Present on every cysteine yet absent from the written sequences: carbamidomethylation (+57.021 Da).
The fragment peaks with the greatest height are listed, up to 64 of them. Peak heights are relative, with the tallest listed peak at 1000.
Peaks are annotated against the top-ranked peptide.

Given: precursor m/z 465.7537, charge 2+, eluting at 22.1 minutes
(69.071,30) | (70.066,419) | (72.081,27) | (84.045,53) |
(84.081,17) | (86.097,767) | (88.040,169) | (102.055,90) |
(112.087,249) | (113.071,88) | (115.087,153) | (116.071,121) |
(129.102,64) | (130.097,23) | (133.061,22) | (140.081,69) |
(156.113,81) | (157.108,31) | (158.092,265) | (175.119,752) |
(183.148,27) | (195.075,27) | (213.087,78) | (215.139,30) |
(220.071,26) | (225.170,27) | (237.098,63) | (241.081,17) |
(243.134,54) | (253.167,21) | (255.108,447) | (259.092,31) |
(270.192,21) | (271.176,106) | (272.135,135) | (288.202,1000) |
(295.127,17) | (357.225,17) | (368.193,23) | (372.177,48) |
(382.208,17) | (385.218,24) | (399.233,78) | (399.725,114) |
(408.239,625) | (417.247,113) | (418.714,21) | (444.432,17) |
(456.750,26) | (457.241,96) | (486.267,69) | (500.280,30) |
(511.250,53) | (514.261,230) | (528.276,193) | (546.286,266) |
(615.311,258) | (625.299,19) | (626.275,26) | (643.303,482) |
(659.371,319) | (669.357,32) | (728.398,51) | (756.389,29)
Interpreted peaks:
y2	288.202
imm(L/I)	86.097
y1	175.119
y6^2	408.239
b5	643.303
b2-NH3	255.108
y5	659.371
y4	546.286
y1-NH3	158.092
a5	615.311
imm(R-NH3)	112.087
b4	514.261
y4-H2O	528.276
a1	88.040
b2	272.135
y6-NH3^2	399.725
y3	417.247
y2-NH3	271.176
parent-NH3^2	457.241
imm(E)	102.055
y3-H2O	399.233
a4	486.267
int IE	243.134
imm(E-H2O)	84.045
int IEE	372.177
y1-H2O	157.108
int EE	259.092
int IE-CO	215.139
b6	756.389
parent-H2O^2	456.750
b5-NH3	626.275
b3	385.218
b3-NH3	368.193
y2-H2O	270.192
b5-H2O	625.299
int EE-H2O	241.081
a3	357.225
ID: DRIEEIR 50% / DRLEELR 50%
Mass alone cannot separate the I and L versions.

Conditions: The biological source of the sample is Homo sapiens. The sample: material: skin, forearm (sun-exposed). Proteolytic enzyme: trypsin. Instrument: LTQ Orbitrap Velos.